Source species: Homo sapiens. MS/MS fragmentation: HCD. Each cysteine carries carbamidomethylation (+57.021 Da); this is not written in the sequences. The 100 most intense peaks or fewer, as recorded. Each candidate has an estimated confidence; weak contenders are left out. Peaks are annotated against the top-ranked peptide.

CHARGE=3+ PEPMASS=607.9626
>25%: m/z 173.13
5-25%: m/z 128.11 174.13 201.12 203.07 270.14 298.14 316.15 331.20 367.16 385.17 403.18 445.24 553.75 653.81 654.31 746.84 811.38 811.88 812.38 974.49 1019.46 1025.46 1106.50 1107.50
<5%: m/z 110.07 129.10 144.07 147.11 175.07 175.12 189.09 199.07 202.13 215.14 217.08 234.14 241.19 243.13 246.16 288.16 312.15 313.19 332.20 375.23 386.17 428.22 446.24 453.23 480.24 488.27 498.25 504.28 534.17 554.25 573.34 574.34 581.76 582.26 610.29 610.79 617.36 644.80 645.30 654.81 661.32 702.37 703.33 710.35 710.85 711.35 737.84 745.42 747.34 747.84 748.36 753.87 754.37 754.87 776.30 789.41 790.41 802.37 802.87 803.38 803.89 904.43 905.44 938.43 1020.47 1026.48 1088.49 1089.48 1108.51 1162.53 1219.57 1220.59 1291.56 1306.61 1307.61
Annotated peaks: 173.13 -> a2; 201.12 -> b2; 1106.50 -> y10; 811.38 -> y15++; 331.20 -> y3; 653.81 -> y12++; 811.88 -> y15++ iso1; 1107.50 -> y10 iso1; 385.17 -> b4-H2O; 553.75 -> y10++; 654.31 -> y12++ iso1; 174.13 -> a2 iso1; 298.14 -> b3-H2O; 316.15 -> b3; 403.18 -> b4; 1019.46 -> y9; 445.24 -> y4; 812.38 -> y15++ iso2; 203.07 -> internal-DS; 789.41 -> y7; 189.09 -> internal-SE-CO; 554.25 -> y10++ iso1; 610.29 -> y11++; 753.87 -> y14++; 754.37 -> y14++ iso1; 1306.61 -> y12; 802.37 -> y15-H2O++; 129.10 -> y1-H2O; 904.43 -> y8; 1219.57 -> y11; 710.35 -> y13++; 573.34 -> y5; 710.85 -> y13++ iso1; 217.08 -> internal-SE; 803.38 -> y15-H2O++ iso2; 1020.47 -> y9 iso1; 802.87 -> y15-H2O++ iso1; 288.16 -> a3; 234.14 -> y2; 147.11 -> y1; 610.79 -> y11++ iso1; 175.07 -> internal-DS-CO; 654.81 -> y12++ iso2; 386.17 -> b4-H2O iso1; 1307.61 -> y12 iso1; 199.07 -> internal-SE-H2O; 803.89 -> y15-H2O++ iso3; 498.25 -> b5-H2O; 737.84 -> b14-NH3++; 1088.49 -> y10-H2O; 754.87 -> y14++ iso2; 332.20 -> y3 iso1; 1108.51 -> y10 iso2; 645.30 -> y12-H2O++ iso1; 313.19 -> y3-H2O; 711.35 -> y13++ iso2; 202.13 -> b2 iso1; 790.41 -> y7 iso1; 428.22 -> y4-NH3; 702.37 -> y6; 574.34 -> y5 iso1; 644.80 -> y12-H2O++
Matches:
1) SIDSLSLSDDSEKNPSK 0.99
PTMs: none | Theoretical neutral mass: 1820.8640 Da | Precursor error: +1.1 ppm | Cleavages seen: 15 of 16 | Protein match: Mitogen-activated protein kinase kinase kinase 14 (MAP3K14, Q99558) | Species: Homo sapiens | Residues the ladder does not order: S1-I2